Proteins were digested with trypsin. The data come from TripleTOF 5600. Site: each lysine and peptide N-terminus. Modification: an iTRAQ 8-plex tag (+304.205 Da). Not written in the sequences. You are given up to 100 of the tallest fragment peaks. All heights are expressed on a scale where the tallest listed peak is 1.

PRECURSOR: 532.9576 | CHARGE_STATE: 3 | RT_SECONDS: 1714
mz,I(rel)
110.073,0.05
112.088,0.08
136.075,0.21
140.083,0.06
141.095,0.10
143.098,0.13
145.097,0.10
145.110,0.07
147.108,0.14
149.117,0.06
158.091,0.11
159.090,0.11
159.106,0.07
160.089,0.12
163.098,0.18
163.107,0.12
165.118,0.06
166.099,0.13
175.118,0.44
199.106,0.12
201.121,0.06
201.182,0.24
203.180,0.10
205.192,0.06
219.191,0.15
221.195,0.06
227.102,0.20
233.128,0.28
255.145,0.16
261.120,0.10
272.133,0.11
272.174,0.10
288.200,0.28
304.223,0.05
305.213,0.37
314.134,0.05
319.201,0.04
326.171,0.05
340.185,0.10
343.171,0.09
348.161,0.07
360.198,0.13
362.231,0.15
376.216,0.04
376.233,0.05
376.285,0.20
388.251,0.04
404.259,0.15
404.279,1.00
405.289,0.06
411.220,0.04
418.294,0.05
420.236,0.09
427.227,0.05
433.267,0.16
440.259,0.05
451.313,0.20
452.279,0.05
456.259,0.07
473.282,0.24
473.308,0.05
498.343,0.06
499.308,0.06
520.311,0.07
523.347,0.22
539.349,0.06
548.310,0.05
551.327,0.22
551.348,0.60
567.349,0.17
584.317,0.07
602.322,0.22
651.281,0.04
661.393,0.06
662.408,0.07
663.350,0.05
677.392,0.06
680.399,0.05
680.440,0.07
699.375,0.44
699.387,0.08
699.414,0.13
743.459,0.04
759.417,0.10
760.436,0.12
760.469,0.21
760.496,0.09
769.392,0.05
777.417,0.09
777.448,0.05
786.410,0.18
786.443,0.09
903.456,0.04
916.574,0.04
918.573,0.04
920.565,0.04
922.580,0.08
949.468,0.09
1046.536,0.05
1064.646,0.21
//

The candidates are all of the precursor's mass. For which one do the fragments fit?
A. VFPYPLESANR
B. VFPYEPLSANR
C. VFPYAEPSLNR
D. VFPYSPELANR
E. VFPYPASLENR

D fits best. Matched b and y fragment ions: 7 for A, 7 for B, 6 for C, 10 for D and 6 for E.

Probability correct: 99%
What each peak is: immonium R-NH3 112.09 | immonium Y 136.08 | y1-NH3 158.09 | y1 175.12 | y2-NH3 272.13 | intact tag 305.21 | internal SPE 314.13 | internal PEL 340.19 | y3-NH3 343.17 | y3 360.20 | a1 376.29 | b1 404.28 | internal PELA 411.22 | y4-NH3 456.26 | y4 473.28 | a2 523.35 | b2 551.35 | y5-H2O 584.32 | y5 602.32 | y6 699.38 | y7-NH3 769.39 | y7 786.41 | y8 949.47 | y9 1046.54